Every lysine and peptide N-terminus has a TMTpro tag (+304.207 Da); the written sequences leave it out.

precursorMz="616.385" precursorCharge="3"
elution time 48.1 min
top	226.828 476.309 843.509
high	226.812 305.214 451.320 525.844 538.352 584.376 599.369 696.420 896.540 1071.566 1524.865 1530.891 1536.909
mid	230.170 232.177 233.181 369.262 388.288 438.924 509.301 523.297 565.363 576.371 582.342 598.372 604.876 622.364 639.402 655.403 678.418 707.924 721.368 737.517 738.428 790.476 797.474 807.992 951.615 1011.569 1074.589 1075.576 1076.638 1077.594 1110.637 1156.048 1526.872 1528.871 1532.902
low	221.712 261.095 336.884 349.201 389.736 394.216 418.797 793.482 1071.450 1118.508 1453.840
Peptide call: KVDVTGTSK
Estimated confidence: 99%
Mods: only the fixed ones
Elemental formula: C63[13C]21H146N14[15N]6O24
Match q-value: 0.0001
Precursor neutral mass: 1846.133 Da
Explained peaks: [(451.320, "y1 +K"), (538.352, "y2 +S"), (639.402, "y3 +T"), (696.420, "y4 +G"), (797.474, "y5 +T"), (896.540, "y6 +V"), (1011.569, "y7 +D"), (1110.637, "y8 +V"), (737.517, "b1 +K"), (369.262, "b1++"), (418.797, "b2++ +V"), (951.615, "b3 +D"), (476.309, "b3++"), (525.844, "b4++ +V"), (576.371, "b5++ +T"), (604.876, "b6++ +G"), (655.403, "b7++ +T"), (622.364, "y3-NH3"), (678.418, "y4-H2O"), (305.214, "tag ion")]

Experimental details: Proteins were digested with trypsin. Recorded on Orbitrap Fusion Lumos.